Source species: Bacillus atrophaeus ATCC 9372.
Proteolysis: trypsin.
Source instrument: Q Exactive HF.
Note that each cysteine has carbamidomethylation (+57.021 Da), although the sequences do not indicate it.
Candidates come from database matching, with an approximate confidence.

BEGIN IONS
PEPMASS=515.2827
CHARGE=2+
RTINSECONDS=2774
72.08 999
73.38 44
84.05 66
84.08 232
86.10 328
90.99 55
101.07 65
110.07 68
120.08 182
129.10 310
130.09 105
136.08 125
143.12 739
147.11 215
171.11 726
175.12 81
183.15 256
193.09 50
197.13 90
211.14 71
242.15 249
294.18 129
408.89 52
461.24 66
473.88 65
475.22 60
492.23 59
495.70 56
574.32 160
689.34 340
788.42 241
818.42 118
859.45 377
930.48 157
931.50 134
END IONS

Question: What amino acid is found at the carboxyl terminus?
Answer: That is lysine (K).

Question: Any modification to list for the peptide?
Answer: No reportable modification.

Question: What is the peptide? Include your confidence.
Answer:
- VAAVDLNAEK: high

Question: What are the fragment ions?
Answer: 72.08 [imm(V)], 84.05 [imm(E-H2O)], 84.08 [imm(K-NH3)], 86.10 [imm(L/I)], 129.10 [y1-H2O], 130.09 [y1-NH3], 143.12 [a2], 147.11 [y1], 171.11 [b2], 242.15 [b3], 461.24 [y4], 574.32 [y5], 689.34 [y6], 788.42 [y7], 859.45 [y8], 930.48 [y9]

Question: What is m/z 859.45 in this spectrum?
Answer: That's y8 at m/z 859.45, in other words the last 8 residues (AVDLNAEK), charge 1+.

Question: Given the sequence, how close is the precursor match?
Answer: Calculated m/z 515.2824 implies an error of +0.6 ppm.